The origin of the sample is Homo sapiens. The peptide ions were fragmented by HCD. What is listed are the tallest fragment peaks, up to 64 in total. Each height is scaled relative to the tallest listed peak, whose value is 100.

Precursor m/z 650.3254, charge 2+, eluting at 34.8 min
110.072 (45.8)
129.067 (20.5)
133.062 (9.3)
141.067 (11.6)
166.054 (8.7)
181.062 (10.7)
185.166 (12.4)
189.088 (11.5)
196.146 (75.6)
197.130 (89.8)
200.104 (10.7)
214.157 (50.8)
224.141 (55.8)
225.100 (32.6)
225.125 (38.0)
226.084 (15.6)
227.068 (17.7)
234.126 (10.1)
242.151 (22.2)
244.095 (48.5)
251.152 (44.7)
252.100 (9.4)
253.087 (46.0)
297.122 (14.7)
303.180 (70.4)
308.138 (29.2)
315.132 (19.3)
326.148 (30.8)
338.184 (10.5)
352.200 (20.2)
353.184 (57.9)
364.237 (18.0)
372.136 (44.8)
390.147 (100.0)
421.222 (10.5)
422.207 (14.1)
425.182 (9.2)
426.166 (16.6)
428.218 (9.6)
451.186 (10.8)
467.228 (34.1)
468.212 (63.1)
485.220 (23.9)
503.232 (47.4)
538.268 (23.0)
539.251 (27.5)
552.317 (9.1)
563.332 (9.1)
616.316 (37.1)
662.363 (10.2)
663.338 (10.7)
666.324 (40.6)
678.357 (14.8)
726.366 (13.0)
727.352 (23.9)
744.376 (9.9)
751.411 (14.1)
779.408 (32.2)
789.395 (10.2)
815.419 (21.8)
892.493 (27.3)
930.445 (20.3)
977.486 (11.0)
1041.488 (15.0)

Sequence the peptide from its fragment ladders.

Charge 2+ and m/z 650.3254 put the neutral mass of the precursor at 1298.636 Da.

Starting from water plus a proton (19.018), the y series reads from the C-terminus:
y1 166.054: +147.036 = M(+15.99)
y2 253.087: +87.033 = S
y3 390.147: +137.060 = H
y4 503.232: +113.085 = L/I
y5 616.316: +113.084 = L/I
y6 744.376: +128.060 = Q
y7 815.419: +71.043 = A
y8 930.445: +115.026 = D
The last y ion falls 369.20 short of MH+, which corresponds to unidentified residues

Sequence with mass gaps: <gap 369.20>DAQLLHSM[Oxidation]. Each L may be isoleucine.

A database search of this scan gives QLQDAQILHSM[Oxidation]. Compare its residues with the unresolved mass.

QLQ accounts for the 369.20 gap (calc. 369.201).
The peptide's calculated mass is 1298.629 Da.

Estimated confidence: 0.99
Ions assigned:
110.072,imm. H
166.054,y1
189.088,y2-CH4SO
200.104,int. AQ
214.157,a2
224.141,b2-H2O
225.100,int. HS
225.125,b2-NH3
242.151,b2
244.095,int. QD
251.152,int. LH
253.087,y2
315.132,int. QDA
326.148,y3-CH4SO
338.184,int. LHS
352.200,b3-H2O
353.184,b3-NH3
364.237,int. ILH
372.136,y3-H2O
390.147,y3
428.218,int. LQDA
467.228,b4-H2O
468.212,b4-NH3
485.220,y4-H2O
503.232,y4
538.268,b5-H2O
539.251,b5-NH3
552.317,y5-CH4SO
616.316,y5
666.324,b6-H2O
726.366,y6-H2O
727.352,y6-NH3
744.376,y6
751.411,y7-CH4SO
779.408,b7-H2O
815.419,y7
892.493,b8-H2O
930.445,y8